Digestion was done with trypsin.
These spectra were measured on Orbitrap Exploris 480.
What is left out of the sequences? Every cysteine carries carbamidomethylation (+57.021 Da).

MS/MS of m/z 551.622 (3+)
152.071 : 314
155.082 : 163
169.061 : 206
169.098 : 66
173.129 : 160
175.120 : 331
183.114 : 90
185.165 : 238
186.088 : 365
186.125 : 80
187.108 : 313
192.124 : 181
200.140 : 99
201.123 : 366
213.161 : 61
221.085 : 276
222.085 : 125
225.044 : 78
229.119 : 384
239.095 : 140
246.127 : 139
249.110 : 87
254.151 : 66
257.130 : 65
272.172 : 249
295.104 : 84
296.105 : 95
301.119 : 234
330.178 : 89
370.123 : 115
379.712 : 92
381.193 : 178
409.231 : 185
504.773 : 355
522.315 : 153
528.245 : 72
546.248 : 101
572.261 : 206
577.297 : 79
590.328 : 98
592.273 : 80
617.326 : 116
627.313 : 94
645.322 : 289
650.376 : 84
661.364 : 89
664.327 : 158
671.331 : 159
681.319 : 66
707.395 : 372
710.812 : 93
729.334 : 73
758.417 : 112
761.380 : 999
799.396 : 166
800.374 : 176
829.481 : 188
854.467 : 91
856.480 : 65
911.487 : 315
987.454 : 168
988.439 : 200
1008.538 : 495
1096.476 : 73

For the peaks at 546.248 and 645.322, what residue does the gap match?
Observed difference: 99.074. Matching residue: valine (V). Residue mass: 99.068.

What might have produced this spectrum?
KASDGSVPGFGQLHPR
Match probability: 99%
Other candidates: none

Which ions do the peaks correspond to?
175.120 y1 +R, 272.172 y2 +P, 409.231 y3 +H, 522.315 y4 +L, 650.376 y5 +Q, 707.395 y6 +G, 854.467 y7 +F, 911.487 y8 +G, 1008.538 y9 +P, 504.773 y9++, 200.140 b2 +KA, 546.248 b6, 645.322 b7 +V, 799.396 b9 +PG, 617.326 y12-H2O++, 183.114 b2-NH3, 528.245 b6-H2O, 627.313 b7-H2O, 254.151 VPG internal

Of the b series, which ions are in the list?
b2, b6, b7 and b9.

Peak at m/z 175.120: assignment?
The m/z 175.120 peak is y1, meaning the last residue (R), charge 1+.

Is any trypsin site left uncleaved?
The number of missed sites is 1: after K1.